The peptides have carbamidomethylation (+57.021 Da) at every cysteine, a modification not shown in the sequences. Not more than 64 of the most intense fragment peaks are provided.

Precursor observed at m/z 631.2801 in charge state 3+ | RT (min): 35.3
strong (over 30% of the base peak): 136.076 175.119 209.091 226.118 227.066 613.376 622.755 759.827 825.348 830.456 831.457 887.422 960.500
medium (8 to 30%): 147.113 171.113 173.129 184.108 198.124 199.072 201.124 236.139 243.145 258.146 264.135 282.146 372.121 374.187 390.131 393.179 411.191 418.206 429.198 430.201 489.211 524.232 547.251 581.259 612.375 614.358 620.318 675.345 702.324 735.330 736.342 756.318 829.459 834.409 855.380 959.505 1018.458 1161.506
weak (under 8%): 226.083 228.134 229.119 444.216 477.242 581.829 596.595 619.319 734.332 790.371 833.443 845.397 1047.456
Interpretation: NKMDLENCPDKENER
Confidence: confident
PTMs: only the fixed ones
Molecular formula: C74H122N24O30S2
Mass error: -0.8 ppm
Bond coverage: 11 of 14
Species: Mus musculus
Order not shown by the fragments: N1-K2, L5-E6, N13-E14
Labelled peaks: 887.422 y7 | 175.119 y1 | 226.118 b2-NH3 | 825.348 y13^2+ | 759.827 y12^2+ | 675.345 y5 | 547.251 y4 | 243.145 b2 | 418.206 y3 | 374.187 b3 | 702.324 y11^2+ | 489.211 b4 | 581.259 y9^2+ | 1161.506 y9 | 524.232 y8^2+ | 1047.456 y8 | 444.216 y7^2+ | 790.371 y6 | 845.397 b7

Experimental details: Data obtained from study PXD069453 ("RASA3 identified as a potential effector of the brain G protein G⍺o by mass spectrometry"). Sample from Mus musculus. Experimental condition: material: whole brain lysate immunoprecipitate; treatment: control IgG IP; extract: gel plug in-gel tryptic digest. Proteins were digested with trypsin. Recorded with HCD fragmentation (instrument: Q Exactive Plus).